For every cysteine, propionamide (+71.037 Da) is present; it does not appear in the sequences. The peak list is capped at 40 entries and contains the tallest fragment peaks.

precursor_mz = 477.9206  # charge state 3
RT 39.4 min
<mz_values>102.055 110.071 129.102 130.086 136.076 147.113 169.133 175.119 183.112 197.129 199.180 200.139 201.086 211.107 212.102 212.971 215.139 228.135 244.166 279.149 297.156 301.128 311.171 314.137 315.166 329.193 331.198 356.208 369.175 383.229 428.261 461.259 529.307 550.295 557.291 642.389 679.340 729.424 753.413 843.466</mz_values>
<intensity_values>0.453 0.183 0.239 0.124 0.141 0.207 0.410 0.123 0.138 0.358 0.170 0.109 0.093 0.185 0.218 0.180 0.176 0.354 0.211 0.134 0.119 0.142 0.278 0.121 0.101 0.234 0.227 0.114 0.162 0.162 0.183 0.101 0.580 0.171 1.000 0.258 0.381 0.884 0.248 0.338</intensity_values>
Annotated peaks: 147.113 y1 +K, 244.166 y2 +P, 331.198 y3 +S, 557.291 y5 +PE, 279.149 y5 2+, 753.413 y7 +PV, 212.102 b2 +PN, 311.171 b3 +V, 550.295 b6 +PAA, 679.340 b7 +E, 129.102 y1-H2O, 130.086 y1-NH3, 314.137 internal PES, 369.175 internal PAAE, 102.055 E immonium
Candidate sequences:
* PNVPAAEPVPESPK | 0.99
Mods: none
Molecular formula: C64H102N16O21
Monoisotopic mass: 1430.7405 Da
Share of listed intensity explained: 42%
Bond coverage: 8 of 13
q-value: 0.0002
Protein match: Adenylate kinase 2, mitochondrial (AK2, P08166)
Residues: 3-16
Measured neutral mass: 1430.740 Da

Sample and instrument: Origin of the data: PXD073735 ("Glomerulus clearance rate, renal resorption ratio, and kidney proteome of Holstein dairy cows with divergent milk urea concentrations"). Organism of origin: Bos taurus. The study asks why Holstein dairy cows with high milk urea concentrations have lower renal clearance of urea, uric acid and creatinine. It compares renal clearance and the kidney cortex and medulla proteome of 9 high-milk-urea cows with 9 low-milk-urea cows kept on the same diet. Recorded for this sample: strain: German Holstein; material: kidney cortex and medulla; medium: total mixed ration, 15% crude protein. Proteolytic enzyme: trypsin. The spectra were recorded on Q Exactive HF.